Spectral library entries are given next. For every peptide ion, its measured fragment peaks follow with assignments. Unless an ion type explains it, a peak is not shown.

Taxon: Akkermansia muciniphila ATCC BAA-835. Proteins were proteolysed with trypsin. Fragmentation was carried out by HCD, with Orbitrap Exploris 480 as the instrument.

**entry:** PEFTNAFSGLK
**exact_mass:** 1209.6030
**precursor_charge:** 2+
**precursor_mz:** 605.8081
│ m/z │ intensity │ Annotation │
│ 102.06 │ 3 │ imm. E │
│ 120.08 │ 20 │ imm. F │
│ 129.10 │ 19 │ y1-H2O │
│ 130.09 │ 8 │ y1-NH3 │
│ 147.11 │ 13 │ y1 │
│ 171.11 │ 4 │ internal-GL │
│ 199.11 │ 66 │ a2 │
│ 216.10 │ 4 │ internal-TN │
│ 227.10 │ 72 │ b2 │
│ 249.12 │ 4 │ internal-FT │
│ 260.20 │ 3 │ y2 │
│ 317.22 │ 9 │ y3 │
│ 363.16 │ 2 │ internal-FTN │
│ 374.17 │ 14 │ b3 │
│ 404.25 │ 21 │ y4 │
│ 434.20 │ 5 │ internal-FTNA │
│ 457.21 │ 4 │ b4-H2O │
│ 475.22 │ 5 │ b4 │
│ 551.32 │ 17 │ y5 │
│ 596.80 │ 7 │ prec-H2O++ │
│ 597.30 │ 8 │ prec-NH3++ │
│ 622.36 │ 15 │ y6 │
│ 643.28 │ 2 │ b6-NH3 │
│ 660.30 │ 6 │ b6 │
│ 719.38 │ 4 │ y7-NH3 │
│ 736.40 │ 24 │ y7 │
│ 819.44 │ 4 │ y8-H2O │
│ 820.43 │ 3 │ y8-NH3 │
│ 837.44 │ 42 │ y8 │
│ 933.42 │ 2 │ b9-H2O │
│ 966.51 │ 5 │ y9-H2O │
│ 984.51 │ 100 │ y9 │
│ 1095.55 │ 8 │ y10-H2O │
│ 1113.56 │ 50 │ y10 │
Estimated confidence: firm

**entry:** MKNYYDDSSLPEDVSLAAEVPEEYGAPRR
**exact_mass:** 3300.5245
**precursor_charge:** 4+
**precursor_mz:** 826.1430
│ m/z │ intensity │ Annotation │
│ 104.05 │ 5 │ imm. M │
│ 136.08 │ 18 │ imm. Y │
│ 175.12 │ 18 │ y1 │
│ 199.11 │ 6 │ internal-PE-CO │
│ 201.12 │ 5 │ internal-SL │
│ 227.10 │ 14 │ internal-PE │
│ 342.13 │ 35 │ internal-PED │
│ 441.20 │ 14 │ internal-PEDV │
│ 528.23 │ 5 │ internal-PEDVS │
│ 537.77 │ 18 │ y9++ │
│ 587.31 │ 16 │ y10++ │
│ 651.82 │ 15 │ y11++ │
│ 687.34 │ 47 │ y12++ │
│ 695.68 │ 32 │ y19+++ │
│ 722.86 │ 69 │ y13++ │
│ 779.41 │ 33 │ y14++ │
│ 822.92 │ 71 │ y15++ │
│ 831.41 │ 4 │ y7-NH3 │
│ 872.46 │ 23 │ y16++ │
│ 929.97 │ 35 │ y17++ │
│ 994.49 │ 24 │ y18++ │
│ 1043.02 │ 100 │ y19++ │
│ 1057.50 │ 7 │ y28+++ │
│ 1074.53 │ 11 │ y9 │
│ 1086.42 │ 10 │ b9-H2O │
│ 1104.43 │ 12 │ b9 │
│ 1199.50 │ 9 │ b10-H2O │
│ 1200.48 │ 7 │ b10-NH3 │
│ 1217.51 │ 21 │ b10 │
Estimated confidence: firm

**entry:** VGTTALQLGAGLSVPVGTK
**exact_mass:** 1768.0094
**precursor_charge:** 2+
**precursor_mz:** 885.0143
│ m/z │ intensity │ Annotation │
│ 101.07 │ 3 │ imm. Q │
│ 129.10 │ 19 │ a2 │
│ 130.09 │ 3 │ y1-NH3 │
│ 147.11 │ 5 │ y1 │
│ 240.13 │ 5 │ b3-H2O │
│ 242.15 │ 4 │ internal-LQ │
│ 258.15 │ 3 │ b3 │
│ 299.17 │ 3 │ internal-QLG │
│ 305.18 │ 13 │ y3 │
│ 313.19 │ 4 │ internal-ALQ │
│ 331.16 │ 10 │ internal-GTTA │
│ 341.18 │ 6 │ b4-H2O │
│ 402.23 │ 3 │ a5 │
│ 404.25 │ 2 │ y4 │
│ 412.22 │ 10 │ b5-H2O │
│ 414.24 │ 3 │ internal-TALQ │
│ 430.23 │ 9 │ b5 │
│ 483.30 │ 6 │ y5-H2O │
│ 501.30 │ 100 │ y5 │
│ 515.32 │ 3 │ a6 │
│ 525.30 │ 11 │ b6-H2O │
│ 543.31 │ 7 │ b6 │
│ 600.37 │ 8 │ y6 │
│ 653.37 │ 9 │ b7-H2O │
│ 654.35 │ 4 │ b7-NH3 │
│ 671.38 │ 11 │ b7 │
│ 687.40 │ 14 │ y7 │
│ 766.44 │ 8 │ b8-H2O │
│ 784.46 │ 9 │ b8 │
│ 823.47 │ 4 │ b9-H2O │
│ 841.49 │ 3 │ b9 │
│ 857.51 │ 30 │ y9 │
│ 912.51 │ 3 │ b10 │
│ 928.55 │ 13 │ y10 │
│ 985.57 │ 77 │ y11 │
│ 1082.62 │ 3 │ b12 │
│ 1098.65 │ 45 │ y12 │
│ 1208.70 │ 4 │ y13-H2O │
│ 1209.68 │ 14 │ y13-NH3 │
│ 1226.71 │ 27 │ y13 │
│ 1250.70 │ 4 │ b14-H2O │
│ 1339.79 │ 19 │ y14 │
│ 1410.82 │ 6 │ y15 │
Estimated confidence: firm

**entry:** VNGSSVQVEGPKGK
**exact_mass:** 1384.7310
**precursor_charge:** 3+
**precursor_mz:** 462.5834
│ m/z │ intensity │ Annotation │
│ 101.07 │ 18 │ imm. Q │
│ 129.10 │ 62 │ y1-H2O │
│ 130.09 │ 26 │ y1-NH3 │
│ 147.11 │ 100 │ y1 │
│ 172.07 │ 9 │ internal-NG │
│ 186.12 │ 9 │ a2 │
│ 187.11 │ 8 │ y2-NH3 │
│ 197.09 │ 12 │ b2-NH3 │
│ 204.13 │ 25 │ y2 │
│ 214.12 │ 22 │ b2 │
│ 226.16 │ 16 │ internal-PK │
│ 228.14 │ 7 │ internal-VQ │
│ 271.14 │ 7 │ b3 │
│ 283.18 │ 8 │ internal-GPK │
│ 299.17 │ 4 │ y6-H2O++ │
│ 412.74 │ 12 │ y8-H2O++ │
│ 413.23 │ 20 │ y8-NH3++ │
│ 421.74 │ 8 │ y8++ │
│ 428.18 │ 5 │ b5-NH3 │
│ 429.28 │ 15 │ y4 │
│ 471.28 │ 10 │ y9++ │
│ 486.30 │ 57 │ y5 │
│ 514.79 │ 13 │ y10++ │
│ 558.31 │ 13 │ y11++ │
│ 578.30 │ 4 │ y12-NH3++ │
│ 586.82 │ 29 │ y12++ │
│ 597.34 │ 20 │ y6-H2O │
│ 615.35 │ 56 │ y6 │
│ 635.32 │ 19 │ y13-NH3++ │
│ 643.84 │ 24 │ y13++ │
│ 654.32 │ 4 │ b7-H2O │
│ 714.41 │ 66 │ y7 │
│ 824.46 │ 11 │ y8-H2O │
│ 825.45 │ 33 │ y8-NH3 │
│ 842.47 │ 53 │ y8 │
│ 941.55 │ 16 │ y9 │
│ 1028.57 │ 16 │ y10 │
│ 1115.61 │ 5 │ y11 │
Estimated confidence: firm

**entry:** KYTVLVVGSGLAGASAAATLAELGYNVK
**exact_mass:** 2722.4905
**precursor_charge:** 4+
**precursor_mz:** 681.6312
│ m/z │ intensity │ Annotation │
│ 102.06 │ 19 │ imm. E │
│ 129.10 │ 41 │ y1-H2O │
│ 130.09 │ 7 │ y1-NH3 │
│ 136.08 │ 44 │ imm. Y │
│ 143.12 │ 8 │ internal-GL-CO │
│ 147.11 │ 16 │ y1 │
│ 171.11 │ 7 │ internal-GL │
│ 173.09 │ 7 │ internal-AT │
│ 185.13 │ 7 │ internal-LA │
│ 187.14 │ 9 │ internal-TL-CO │
│ 201.09 │ 9 │ internal-AE │
│ 215.14 │ 10 │ internal-TL │
│ 216.10 │ 7 │ internal-GAS │
│ 246.18 │ 10 │ y2 │
│ 287.13 │ 8 │ internal-AGAS │
│ 314.17 │ 8 │ internal-LAE │
│ 335.14 │ 12 │ internal-GYN │
│ 343.20 │ 7 │ y3-NH3 │
│ 360.22 │ 19 │ y3 │
│ 402.26 │ 9 │ b7++ │
│ 430.77 │ 8 │ b8++ │
│ 465.28 │ 8 │ b9-H2O++ │
│ 492.28 │ 9 │ b4 │
│ 493.79 │ 15 │ b10-H2O++ │
│ 523.29 │ 25 │ y4 │
│ 559.34 │ 7 │ b11++ │
│ 580.31 │ 99 │ y5 │
│ 605.36 │ 29 │ b5 │
│ 625.33 │ 14 │ y12++ │
│ 693.39 │ 61 │ y6 │
│ 693.89 │ 7 │ b15-NH3++ │
│ 695.38 │ 8 │ y14-H2O++ │
│ 704.43 │ 79 │ b6 │
│ 795.42 │ 7 │ y17-NH3++ │
│ 803.51 │ 30 │ b7 │
│ 822.44 │ 54 │ y7 │
│ 850.47 │ 7 │ b19-H2O++ │
│ 859.46 │ 7 │ b19++ │
│ 860.54 │ 14 │ b8 │
│ 893.47 │ 100 │ y8 │
│ 986.56 │ 14 │ b10-H2O │
│ 1004.58 │ 73 │ b10 │
│ 1006.56 │ 37 │ y9 │
│ 1107.60 │ 32 │ y10 │
│ 1117.65 │ 18 │ b11 │
│ 1178.64 │ 28 │ y11 │
│ 1188.69 │ 8 │ b12 │
│ 1249.67 │ 15 │ y12 │
│ 1407.74 │ 8 │ y14 │
Estimated confidence: firm